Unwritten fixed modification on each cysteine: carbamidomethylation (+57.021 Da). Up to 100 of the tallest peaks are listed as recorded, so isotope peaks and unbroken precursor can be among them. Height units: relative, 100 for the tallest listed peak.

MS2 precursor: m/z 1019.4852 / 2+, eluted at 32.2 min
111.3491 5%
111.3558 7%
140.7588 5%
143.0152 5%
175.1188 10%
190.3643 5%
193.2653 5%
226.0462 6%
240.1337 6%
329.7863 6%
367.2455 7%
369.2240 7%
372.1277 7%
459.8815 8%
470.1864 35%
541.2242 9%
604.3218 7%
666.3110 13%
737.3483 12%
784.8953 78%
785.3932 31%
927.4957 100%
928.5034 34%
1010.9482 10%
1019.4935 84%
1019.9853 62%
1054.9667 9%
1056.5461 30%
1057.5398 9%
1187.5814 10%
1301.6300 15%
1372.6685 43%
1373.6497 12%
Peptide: [-17.0265]-QKDDPVANMEPVQGENKR, 90%
Mods: cyclisation to pyroglutamate on the N-terminus | Elemental formula: C84H136N26O31S | Bond coverage: 8 of 17
Fragment matches:
- 175.12: y_1
- 927.50: y_8
- 1056.55: y_9
- 1187.58: y_10
- 1301.63: y_11
- 1372.67: y_12
- 784.90: y_14²⁺
- 240.13: b_2
- 470.19: b_4
- 666.31: b_6
- 737.35: b_7
- 785.39: y_14²⁺ M+1
- 928.50: y_8 M+1

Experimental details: Taxon: Homo sapiens. Enzymatic digestion was performed using trypsin. Fragmentation method: HCD.